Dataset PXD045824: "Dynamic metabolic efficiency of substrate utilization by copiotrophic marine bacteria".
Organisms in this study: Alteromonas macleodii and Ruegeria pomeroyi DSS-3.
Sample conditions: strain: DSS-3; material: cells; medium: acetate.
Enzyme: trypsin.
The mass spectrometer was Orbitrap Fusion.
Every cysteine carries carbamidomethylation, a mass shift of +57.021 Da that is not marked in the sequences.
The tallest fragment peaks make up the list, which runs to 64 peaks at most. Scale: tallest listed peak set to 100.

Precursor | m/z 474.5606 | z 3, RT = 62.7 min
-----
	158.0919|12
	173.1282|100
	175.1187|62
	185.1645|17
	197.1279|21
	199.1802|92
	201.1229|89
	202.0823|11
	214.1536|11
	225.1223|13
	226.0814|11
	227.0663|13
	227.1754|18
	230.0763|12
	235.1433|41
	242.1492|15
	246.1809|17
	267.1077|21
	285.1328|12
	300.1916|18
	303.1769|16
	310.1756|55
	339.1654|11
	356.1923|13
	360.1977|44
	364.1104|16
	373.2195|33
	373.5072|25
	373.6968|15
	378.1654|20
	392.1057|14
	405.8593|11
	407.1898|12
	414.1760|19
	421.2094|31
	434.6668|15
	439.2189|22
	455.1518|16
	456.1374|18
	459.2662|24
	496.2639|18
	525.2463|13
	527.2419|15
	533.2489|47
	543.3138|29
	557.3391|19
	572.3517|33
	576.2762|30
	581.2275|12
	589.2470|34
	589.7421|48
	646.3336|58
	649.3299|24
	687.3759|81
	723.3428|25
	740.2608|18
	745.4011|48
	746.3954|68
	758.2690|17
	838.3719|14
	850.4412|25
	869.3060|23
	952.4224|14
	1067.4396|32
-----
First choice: ILQDNDFHEYK, probability 99%
Monoisotopic mass: 1420.6623 Da
Share of listed intensity explained: 24%
Bond coverage: 8 of 10
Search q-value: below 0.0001
Organism: Ruegeria pomeroyi
Precursor neutral mass: 1420.660 Da
Order not shown by the fragments: Y10-K11
Fragment assignments: y2+ +YK (310.1756), y3+ +E (439.2189), y4+ +H (576.2762), y5+ +F (723.3428), y6+ +D (838.3719), y7+ +N (952.4224), y8+ +D (1067.4396), b2+ +IL (227.1754), y3-H2O+ (421.2094), y9-H2O++ (589.2470), y9-NH3++ (589.7421), a2+ (199.1802), FHE internal (414.1760)
Likely co-fragmented peptide: VYDLVGQR (2+), giving y1+ (175.1187), y2+ (303.1769), y3+ (360.1977), b3+ (378.1654), y4+ (459.2662), y5+ (572.3517), y6+ (687.3759), y7+ (850.4412)